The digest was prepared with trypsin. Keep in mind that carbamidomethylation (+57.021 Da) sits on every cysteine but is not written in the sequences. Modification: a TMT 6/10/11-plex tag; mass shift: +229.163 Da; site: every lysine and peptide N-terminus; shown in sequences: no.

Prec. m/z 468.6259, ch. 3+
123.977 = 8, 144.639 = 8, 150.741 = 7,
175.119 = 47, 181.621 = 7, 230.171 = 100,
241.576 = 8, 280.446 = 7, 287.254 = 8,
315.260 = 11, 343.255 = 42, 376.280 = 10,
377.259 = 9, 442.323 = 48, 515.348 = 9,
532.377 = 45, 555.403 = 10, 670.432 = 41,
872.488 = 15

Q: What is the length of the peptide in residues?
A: Its length is 8 residues.

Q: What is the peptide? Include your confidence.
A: LVLDSDKR - 99%

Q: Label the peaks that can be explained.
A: y1 +R = 175.119 | y2 +K = 532.377 | b1 +L = 343.255 | b2 +V = 442.323 | b3 +L = 555.403 | b4 +D = 670.432 | b6 +SD = 872.488 | y2-NH3 = 515.348 | a1 = 315.260 | tag ion = 230.171